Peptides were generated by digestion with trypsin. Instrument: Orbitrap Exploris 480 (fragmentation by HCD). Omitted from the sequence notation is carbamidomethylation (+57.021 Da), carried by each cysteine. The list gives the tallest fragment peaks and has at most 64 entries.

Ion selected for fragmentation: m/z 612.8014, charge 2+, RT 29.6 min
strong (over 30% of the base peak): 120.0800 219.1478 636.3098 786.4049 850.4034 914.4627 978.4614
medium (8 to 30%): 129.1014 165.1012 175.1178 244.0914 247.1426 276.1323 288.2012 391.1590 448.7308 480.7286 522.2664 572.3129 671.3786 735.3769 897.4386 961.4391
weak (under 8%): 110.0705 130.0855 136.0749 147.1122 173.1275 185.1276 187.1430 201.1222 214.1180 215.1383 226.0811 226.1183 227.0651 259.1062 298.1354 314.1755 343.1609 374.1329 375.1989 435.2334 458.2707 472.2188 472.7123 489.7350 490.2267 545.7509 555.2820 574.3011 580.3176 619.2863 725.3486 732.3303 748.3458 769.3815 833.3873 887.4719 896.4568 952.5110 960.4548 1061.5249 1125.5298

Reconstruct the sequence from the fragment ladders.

The 2+ precursor at m/z 612.8014 corresponds to a neutral mass of 1223.588 Da.

With water plus a proton (19.018) as the starting point, the y ladder from the C-terminus reads:
y1 175.1178: +156.1000 = R
y2 288.2012: +113.0834 = L/I
y3 435.2334: +147.0322 = M(+15.99)
y4 522.2664: +87.0330 = S
y5 636.3098: +114.0434 = N
y6 735.3769: +99.0671 = V
y7 850.4034: +115.0265 = D
y8 978.4614: +128.0580 = Q
y9 1125.5298: +147.0684 = F
Last y -> MH+ (whole peptide): 99.07 = V

b fragments, read from the N-terminus, starting with one proton (1.007):
b2 247.1426: +246.1353 = a gap that may be F + V (this step gives no order)
b3 375.1989: +128.0563 = Q
b4 490.2267: +115.0278 = D

Spectrum assigned to VFQDVNSM[+15.9949]LR (calc. 1223.597 Da). The mass differences alone cannot distinguish L from I.

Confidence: confident, 99%
Annotation: 120.0800 is Imm-F; 175.1178 is y1; 214.1180 is int. VN; 219.1478 is a2; 244.0914 is int. QD; 247.1426 is b2; 276.1323 is int. FQ; 288.2012 is y2; 343.1609 is int. QDV; 375.1989 is b3; 391.1590 is int. FQD; 435.2334 is y3; 458.2707 is y4-CH4SO; 472.2188 is b4-H2O; 480.7286 is y8-H2O²⁺; 489.7350 is y8²⁺; 490.2267 is b4; 522.2664 is y4; 572.3129 is y5-CH4SO; 619.2863 is y5-NH3; 636.3098 is y5; 671.3786 is y6-CH4SO; 735.3769 is y6; 786.4049 is y7-CH4SO; 850.4034 is y7; 914.4627 is y8-CH4SO; 960.4548 is y8-H2O; 961.4391 is y8-NH3; 978.4614 is y8; 1061.5249 is y9-CH4SO; 1125.5298 is y9